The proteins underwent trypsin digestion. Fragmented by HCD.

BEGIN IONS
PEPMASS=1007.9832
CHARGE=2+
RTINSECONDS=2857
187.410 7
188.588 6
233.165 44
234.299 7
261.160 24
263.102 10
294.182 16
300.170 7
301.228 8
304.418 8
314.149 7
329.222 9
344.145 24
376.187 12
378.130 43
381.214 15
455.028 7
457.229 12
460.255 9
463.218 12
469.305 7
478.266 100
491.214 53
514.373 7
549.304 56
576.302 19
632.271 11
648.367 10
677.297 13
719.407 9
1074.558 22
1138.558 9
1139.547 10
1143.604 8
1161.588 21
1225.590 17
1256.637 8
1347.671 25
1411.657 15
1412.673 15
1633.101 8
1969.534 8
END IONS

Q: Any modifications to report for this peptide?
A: Yes. What should be reported: oxidation on M11.

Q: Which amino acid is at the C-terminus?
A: Lysine, i.e. K.

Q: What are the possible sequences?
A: LFDDIWSGSQM(+15.99)AVAPSFK (prob. 99%)

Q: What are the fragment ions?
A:
| m/z | ion |
|---|---|
| 478.266 | y4 |
| 549.304 | y5 |
| 491.214 | b4 |
| 233.165 | a2 |
| 378.130 | int(FDD) |
| 1347.671 | y13-64 |
| 344.145 | int(DDI) |
| 261.160 | b2 |
| 1074.558 | y11-64 |
| 1161.588 | y12-64 |
| 1225.590 | y12 |
| 294.182 | y2 |
| 381.214 | y3 |
| 1411.657 | y13 |
| 463.218 | a4 |
| 376.187 | b3 |
| 263.102 | int(FD) |
| 648.367 | y6 |
| 460.255 | y4-18 |
| 719.407 | y7 |
| 1138.558 | y11 |
| 300.170 | int(IW) |

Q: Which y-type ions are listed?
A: y2, y3, y4, y5, y6, y7, y11, y12 and y13.

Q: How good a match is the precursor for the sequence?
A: Error +0.6 ppm vs. calculated m/z 1007.9826.

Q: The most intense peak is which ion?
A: m/z 478.266 is identified as y4, representing the last 4 residues (PSFK), charge 1+.